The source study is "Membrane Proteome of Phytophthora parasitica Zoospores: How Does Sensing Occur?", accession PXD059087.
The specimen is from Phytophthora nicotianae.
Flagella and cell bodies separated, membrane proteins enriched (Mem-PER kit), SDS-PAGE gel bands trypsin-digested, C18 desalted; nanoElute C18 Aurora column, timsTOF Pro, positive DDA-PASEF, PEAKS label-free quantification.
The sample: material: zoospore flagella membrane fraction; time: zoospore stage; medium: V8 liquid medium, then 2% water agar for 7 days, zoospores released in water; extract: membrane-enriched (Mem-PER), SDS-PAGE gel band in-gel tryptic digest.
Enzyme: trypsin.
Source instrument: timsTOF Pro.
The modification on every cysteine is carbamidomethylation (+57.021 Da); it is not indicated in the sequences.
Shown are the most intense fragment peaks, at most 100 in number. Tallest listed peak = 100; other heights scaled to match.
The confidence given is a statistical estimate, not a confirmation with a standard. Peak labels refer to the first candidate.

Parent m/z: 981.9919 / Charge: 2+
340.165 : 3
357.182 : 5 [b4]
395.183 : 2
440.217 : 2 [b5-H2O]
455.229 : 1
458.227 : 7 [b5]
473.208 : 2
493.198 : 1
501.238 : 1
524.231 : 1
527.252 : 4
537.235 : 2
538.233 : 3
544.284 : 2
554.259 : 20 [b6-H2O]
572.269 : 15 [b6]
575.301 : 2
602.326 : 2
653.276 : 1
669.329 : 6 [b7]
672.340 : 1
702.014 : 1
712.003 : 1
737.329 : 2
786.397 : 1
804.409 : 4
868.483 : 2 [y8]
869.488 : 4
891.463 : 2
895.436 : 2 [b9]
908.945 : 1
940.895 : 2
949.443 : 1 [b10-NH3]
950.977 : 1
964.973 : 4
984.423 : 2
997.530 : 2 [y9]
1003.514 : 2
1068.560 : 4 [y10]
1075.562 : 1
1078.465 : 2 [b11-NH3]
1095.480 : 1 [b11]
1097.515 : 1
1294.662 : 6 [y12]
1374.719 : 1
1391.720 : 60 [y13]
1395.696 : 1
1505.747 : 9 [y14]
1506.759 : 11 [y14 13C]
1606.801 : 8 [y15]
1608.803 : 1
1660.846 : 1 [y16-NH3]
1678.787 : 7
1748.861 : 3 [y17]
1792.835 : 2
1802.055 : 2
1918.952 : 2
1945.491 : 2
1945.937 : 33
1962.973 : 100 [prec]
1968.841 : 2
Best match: DVAATNPPEAEPVAVEEPK
P(correct): 0.90
Mods: none
Theoretical neutral mass: 1961.9582 Da
Precursor mass error: +5.6 ppm
Intensity explained: 71%
Bond coverage: 8 of 18
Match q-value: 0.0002
Neutral mass: 1961.969 Da
Peptide ends: one end was not made by the enzyme